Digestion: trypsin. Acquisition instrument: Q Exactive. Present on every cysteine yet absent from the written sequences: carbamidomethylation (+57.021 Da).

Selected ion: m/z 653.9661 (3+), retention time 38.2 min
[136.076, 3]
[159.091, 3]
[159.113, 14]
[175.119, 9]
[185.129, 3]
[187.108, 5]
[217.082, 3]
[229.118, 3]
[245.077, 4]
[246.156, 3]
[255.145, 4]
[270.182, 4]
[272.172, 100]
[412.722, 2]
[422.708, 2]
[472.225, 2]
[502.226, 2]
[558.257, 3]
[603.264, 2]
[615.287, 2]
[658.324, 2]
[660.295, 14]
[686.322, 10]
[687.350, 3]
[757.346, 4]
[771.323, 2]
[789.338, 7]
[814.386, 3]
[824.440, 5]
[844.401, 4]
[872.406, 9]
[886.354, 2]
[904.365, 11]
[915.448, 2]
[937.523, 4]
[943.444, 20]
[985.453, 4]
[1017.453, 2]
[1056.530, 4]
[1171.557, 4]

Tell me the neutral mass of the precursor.
1958.876 Da [(m/z − 1.00728) × 3].

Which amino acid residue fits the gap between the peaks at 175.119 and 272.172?
Gap of 97.053 observed, consistent with residue mass 97.053 for proline (P).

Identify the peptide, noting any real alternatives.
SVAYHGAWALDEGTDDPR 99%

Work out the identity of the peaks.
{"y(2)": 272.172, "b(9)": 943.444, "y(6)": 660.295, "a(2)": 159.113, "y(8)": 904.365, "b(7)": 686.322, "y(1)": 175.119, "b(8)": 872.406, "y(7)": 789.338, "b(2)": 187.108, "internal DE": 245.077, "y(2)-NH3": 255.145, "b(11)": 1171.557, "b(10)": 1056.530, "internal LD": 229.118, "internal TD": 217.082, "immonium W": 159.091, "immonium Y": 136.076, "internal AL": 185.129, "b(6)": 615.287, "y(8)-H2O": 886.354, "y(7)-H2O": 771.323, "y(9)": 1017.453, "a(9)": 915.448, "y(4)": 502.226, "b(9)++": 472.225}

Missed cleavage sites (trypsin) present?
Missed cleavages: none.

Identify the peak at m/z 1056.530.
The identity of the m/z 1056.530 peak is b(10): the first 10 residues (SVAYHGAWAL), charge 1+.